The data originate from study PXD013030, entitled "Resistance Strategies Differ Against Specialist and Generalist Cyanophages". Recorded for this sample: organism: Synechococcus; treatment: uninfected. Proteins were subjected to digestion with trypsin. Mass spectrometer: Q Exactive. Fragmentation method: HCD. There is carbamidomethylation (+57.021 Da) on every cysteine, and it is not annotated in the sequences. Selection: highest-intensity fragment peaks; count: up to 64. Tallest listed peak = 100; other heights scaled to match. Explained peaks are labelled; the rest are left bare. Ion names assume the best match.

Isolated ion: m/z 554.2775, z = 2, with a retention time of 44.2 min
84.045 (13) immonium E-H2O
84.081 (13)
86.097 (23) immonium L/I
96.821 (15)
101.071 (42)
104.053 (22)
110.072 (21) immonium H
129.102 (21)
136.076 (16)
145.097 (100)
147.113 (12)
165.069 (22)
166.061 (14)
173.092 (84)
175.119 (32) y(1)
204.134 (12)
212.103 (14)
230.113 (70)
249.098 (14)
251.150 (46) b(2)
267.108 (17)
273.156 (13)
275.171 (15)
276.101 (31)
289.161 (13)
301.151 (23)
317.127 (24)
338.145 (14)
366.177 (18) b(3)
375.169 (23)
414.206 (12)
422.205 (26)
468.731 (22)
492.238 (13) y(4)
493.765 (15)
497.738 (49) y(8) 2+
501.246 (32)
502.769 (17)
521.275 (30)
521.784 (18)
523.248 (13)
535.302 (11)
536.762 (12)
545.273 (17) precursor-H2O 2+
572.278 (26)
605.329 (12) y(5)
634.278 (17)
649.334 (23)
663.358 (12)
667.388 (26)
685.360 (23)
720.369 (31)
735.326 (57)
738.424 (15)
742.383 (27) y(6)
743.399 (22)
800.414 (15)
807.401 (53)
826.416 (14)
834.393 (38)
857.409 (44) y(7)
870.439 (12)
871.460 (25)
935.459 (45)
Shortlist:
1. LHDHLSTER | 0.90
Elemental formula: C46H74N16O16
Monoisotopic mass: 1106.5469 Da
Precursor error: -5.8 ppm
Cleavages seen: 6 of 8
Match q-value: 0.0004
Measured neutral mass: 1106.540 Da
Stretches of unproven order: S6-E8
Another precursor seems to contribute: M(ox)QVTTEDGGR [z=2] - b(2) 276.101, y(3) 289.161, b(3) 375.169, y(6) 634.278, y(7) 735.326, y(8) 834.393